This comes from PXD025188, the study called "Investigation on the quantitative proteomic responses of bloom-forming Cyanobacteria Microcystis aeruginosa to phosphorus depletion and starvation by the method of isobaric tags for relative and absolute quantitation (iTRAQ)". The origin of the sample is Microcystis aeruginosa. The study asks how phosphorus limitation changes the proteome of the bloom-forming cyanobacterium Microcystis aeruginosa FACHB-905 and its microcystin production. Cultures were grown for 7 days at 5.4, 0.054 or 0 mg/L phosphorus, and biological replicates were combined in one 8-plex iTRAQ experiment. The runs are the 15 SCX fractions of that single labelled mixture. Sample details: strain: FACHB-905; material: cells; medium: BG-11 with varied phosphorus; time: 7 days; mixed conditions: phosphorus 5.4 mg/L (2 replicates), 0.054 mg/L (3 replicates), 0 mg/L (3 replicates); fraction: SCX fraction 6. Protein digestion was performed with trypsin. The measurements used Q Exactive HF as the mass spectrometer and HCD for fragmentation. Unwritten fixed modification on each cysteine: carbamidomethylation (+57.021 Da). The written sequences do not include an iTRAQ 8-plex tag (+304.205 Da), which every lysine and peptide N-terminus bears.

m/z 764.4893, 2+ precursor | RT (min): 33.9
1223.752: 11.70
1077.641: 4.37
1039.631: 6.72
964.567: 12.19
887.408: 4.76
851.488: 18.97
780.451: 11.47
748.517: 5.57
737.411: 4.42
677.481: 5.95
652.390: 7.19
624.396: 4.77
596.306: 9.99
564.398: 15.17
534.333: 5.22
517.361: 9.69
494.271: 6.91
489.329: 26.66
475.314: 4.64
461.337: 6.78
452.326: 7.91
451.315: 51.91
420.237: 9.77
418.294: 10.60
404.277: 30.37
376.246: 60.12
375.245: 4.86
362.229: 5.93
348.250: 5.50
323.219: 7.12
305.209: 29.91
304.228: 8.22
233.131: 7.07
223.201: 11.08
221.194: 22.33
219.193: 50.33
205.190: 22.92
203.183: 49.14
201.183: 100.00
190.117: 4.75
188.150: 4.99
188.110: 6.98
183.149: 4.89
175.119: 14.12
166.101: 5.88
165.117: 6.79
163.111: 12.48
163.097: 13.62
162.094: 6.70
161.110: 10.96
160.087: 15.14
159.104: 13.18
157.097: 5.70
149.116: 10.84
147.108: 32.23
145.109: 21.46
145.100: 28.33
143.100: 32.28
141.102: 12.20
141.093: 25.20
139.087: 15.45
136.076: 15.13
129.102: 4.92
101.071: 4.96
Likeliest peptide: AIYQALLK, probability 0.99
Calculated mass: 1526.9646 Da
Share of listed intensity explained: 29%
Order taken from the database: none
Marked peaks: immonium Q 101.071, immonium Y 136.076, tag ion 305.209, a1 348.250, b1 376.246, y1 451.315, a2 461.337, b2 489.329, y2 564.398, a3 624.396, b3 652.390, y3 677.481, y4 748.517, b4 780.451, b5 851.488, b6 964.567, y6 1039.631, b7 1077.641